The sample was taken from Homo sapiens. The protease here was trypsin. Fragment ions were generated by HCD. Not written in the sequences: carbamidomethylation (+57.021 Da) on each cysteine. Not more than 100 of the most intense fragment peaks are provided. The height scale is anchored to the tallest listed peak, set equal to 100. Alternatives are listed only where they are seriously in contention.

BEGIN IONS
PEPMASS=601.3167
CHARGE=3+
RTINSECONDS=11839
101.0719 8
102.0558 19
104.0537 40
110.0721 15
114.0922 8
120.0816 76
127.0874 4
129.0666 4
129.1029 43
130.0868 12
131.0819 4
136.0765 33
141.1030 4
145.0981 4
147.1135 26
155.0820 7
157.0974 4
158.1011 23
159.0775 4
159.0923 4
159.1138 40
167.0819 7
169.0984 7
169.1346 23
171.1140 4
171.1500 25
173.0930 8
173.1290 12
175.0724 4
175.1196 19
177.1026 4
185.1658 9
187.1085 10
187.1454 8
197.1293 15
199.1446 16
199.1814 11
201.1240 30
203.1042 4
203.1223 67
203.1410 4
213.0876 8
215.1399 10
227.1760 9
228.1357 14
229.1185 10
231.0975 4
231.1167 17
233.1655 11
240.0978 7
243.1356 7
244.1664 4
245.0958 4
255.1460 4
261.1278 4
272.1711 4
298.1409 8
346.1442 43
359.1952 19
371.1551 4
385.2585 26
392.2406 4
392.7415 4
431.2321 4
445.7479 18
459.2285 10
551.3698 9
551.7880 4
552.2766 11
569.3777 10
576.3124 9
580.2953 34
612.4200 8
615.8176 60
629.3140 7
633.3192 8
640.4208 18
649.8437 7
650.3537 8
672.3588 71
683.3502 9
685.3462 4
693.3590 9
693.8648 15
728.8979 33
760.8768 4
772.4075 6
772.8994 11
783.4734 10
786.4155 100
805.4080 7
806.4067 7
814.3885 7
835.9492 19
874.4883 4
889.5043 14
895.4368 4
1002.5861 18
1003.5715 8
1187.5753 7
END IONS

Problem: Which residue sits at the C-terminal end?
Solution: Arginine [R].

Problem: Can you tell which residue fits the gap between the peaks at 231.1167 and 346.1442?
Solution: It works out to 115.0275, which fits aspartate (D) (residue mass 115.0269).

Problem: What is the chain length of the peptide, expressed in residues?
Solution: The peptide is 16 residues long.

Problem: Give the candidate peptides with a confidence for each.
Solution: MVDILAGPDAYRDLPR (secure)

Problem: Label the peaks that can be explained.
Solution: internal-AG-CO = 101.0719, Imm-M = 104.0537, internal-GP-CO = 127.0874, internal-AG = 129.0666, Imm-Y = 136.0765, internal-GP = 155.0820, y1 = 175.1196, internal-IL-CO = 199.1814, internal-DI-CO = 201.1240, a2 = 203.1223, internal-PD = 213.0876, internal-IL = 227.1760, internal-DI = 229.1185, b2 = 231.1167, y2-NH3 = 255.1460, y2 = 272.1711, b3 = 346.1442, y3 = 385.2585, a4 = 431.2321, y7 2+ = 445.7479, b4 = 459.2285, y9 2+ = 551.7880, y10 2+ = 580.2953, y11 2+ = 615.8176, y12 2+ = 672.3588, y13 2+ = 728.8979, y14 2+ = 786.4155, b15-H2O 2+ = 805.4080, y15 2+ = 835.9492

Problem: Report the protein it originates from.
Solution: Mitochondrial tRNA methylthiotransferase CDK5RAP1 (CDK5RAP1, Q96SZ6), residues 198 to 213.

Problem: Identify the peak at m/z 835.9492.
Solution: What appears at m/z 835.9492 is y15 2+, namely the last 15 residues (VDILAGPDAYRDLPR), charge 2+.

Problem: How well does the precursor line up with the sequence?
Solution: A theoretical m/z of 601.3137 puts the error at +5.0 ppm.